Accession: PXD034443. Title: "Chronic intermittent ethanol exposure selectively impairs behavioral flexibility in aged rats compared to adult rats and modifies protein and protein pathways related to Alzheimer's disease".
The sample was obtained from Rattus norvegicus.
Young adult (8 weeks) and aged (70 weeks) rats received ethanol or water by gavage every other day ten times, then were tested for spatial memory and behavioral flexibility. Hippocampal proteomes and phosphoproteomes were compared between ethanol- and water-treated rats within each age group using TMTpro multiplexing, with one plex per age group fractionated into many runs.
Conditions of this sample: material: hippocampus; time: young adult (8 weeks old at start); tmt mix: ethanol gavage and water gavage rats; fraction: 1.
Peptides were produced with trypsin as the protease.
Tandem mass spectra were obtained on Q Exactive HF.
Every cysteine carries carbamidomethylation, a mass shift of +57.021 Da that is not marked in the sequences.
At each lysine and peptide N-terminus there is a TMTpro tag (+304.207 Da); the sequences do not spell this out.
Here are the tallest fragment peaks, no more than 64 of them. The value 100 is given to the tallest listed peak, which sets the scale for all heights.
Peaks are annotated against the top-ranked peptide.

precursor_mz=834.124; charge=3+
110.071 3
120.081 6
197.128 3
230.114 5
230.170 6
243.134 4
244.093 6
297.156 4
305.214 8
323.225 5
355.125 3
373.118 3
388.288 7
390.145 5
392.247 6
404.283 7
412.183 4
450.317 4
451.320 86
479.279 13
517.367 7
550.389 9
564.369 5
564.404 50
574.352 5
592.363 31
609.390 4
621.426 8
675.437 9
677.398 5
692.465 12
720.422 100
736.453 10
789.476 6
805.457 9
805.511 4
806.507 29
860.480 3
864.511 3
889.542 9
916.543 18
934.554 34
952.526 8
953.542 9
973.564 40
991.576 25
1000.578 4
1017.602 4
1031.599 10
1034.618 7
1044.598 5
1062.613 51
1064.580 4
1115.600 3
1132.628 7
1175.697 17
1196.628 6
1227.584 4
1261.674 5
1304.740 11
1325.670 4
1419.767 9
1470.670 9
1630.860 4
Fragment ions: int TGA at 230.114, int LE at 243.134, int DQ at 244.093, whole tag at 305.214, int QM(+15.99)N at 390.145, b1 at 392.247, y1 at 451.320, b2 at 479.279, a3 at 564.369, y2 at 564.404, b3-H2O at 574.352, b3 at 592.363, y3-NH3 at 675.437, y3 at 692.465, b4 at 720.422, y4-NH3 at 789.476, y4 at 806.507, y5-CH4SO at 889.542, b6-H2O at 916.543, b6 at 934.554, y5 at 953.542, b7-H2O at 973.564, b7 at 991.576, y6-CH4SO at 1017.602, a8 at 1034.618, b8-H2O at 1044.598, b8 at 1062.613, y6-NH3 at 1064.580, y7-CH4SO at 1132.628, b9 at 1175.697, y7 at 1196.628, y8-CH4SO at 1261.674, b10 at 1304.740, y8 at 1325.670, b11 at 1419.767, b13-CH4SO at 1630.860
Suggested sequence: SSIQITGALEDQM(+15.99)NQLK - 99%
Mods: oxidation on M13 | Molecular formula: C94[13C]14H184N24[15N]4O36S | Monoisotopic mass: 2499.3500 Da | Matched intensity: 81% | Cleavages seen: 15 of 16 | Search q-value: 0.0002 | Protein: Actinin alpha 2 (Actn2, A0A8I6ARF4) | Location: 737-753 | Protein's organism: Rattus norvegicus | Measured neutral mass: 2499.350 Da | Order not fixed by the main ion series: I5-T6
Likely co-fragmented peptide: VLCQFCDQDPAQDAVK (3+), giving b2 at 517.367, y2 at 550.389, y3 at 621.426, b3 at 677.398, y4 at 736.453, b4 at 805.457, y5 at 864.511, b5 at 952.526, b7 at 1227.584, b9 at 1470.670